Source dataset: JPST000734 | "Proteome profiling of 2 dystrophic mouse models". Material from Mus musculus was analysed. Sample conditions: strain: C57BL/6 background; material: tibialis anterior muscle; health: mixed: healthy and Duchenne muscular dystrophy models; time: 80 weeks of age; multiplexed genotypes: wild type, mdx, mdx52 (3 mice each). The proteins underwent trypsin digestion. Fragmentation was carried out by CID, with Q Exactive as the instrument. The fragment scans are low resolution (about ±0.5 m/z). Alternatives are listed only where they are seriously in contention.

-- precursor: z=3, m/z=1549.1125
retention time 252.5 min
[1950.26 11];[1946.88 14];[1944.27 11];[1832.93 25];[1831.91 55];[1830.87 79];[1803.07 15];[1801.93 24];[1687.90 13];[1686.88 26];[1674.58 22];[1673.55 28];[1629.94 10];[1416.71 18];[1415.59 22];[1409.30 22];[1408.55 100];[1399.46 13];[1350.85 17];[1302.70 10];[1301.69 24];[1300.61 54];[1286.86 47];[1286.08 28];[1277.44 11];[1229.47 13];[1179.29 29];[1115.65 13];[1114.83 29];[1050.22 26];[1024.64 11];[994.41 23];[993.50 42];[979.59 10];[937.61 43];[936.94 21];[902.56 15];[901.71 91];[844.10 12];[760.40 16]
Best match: [TMT6plex]-MLGQTPTK[TMT6plex]EELDAIIEEVDEDGSGTIDFEEFLVMMVR (fairly high)
Modified residues: a TMT 6/10/11-plex tag on the N-terminus and a TMT 6/10/11-plex tag on K8
Molecular formula: C197[13C]8H328N44[15N]2O69S3
Theoretical neutral mass: 4644.2942 Da
Error: +4.6 ppm
Explained intensity: 71%
Cleavages seen: 14 of 36
Protein match: Troponin C, skeletal muscle (Tnnc2, P20801)
Location: 46-82
Neutral mass: 4644.316 Da
Marked peaks: 1408.55 (b(21)++); 901.71 (b(12)++); 1830.87 (y(16)); 1831.91 (y(16) isotope); 1300.61 (y(10)); 993.50 (b(14)++); 1179.29 (b(17)++); 1114.83 (b(16)++); 1286.08 (b(19)++); 1673.55 (b(27)++); 1686.88 (b(11) or y(14)); 1050.22 (b(15)++); 1301.69 (y(10) isotope); 1801.93 (b(12)); 1415.59 (y(11)); 936.94 (b(13)++); 1416.71 (y(11) isotope); 1350.85 (b(20)++); 760.40 (b(5)); 1803.07 (b(12) isotope); 844.10 (b(11)++ or y(14)++); 1024.64 (y(8)); 1629.94 (y(13))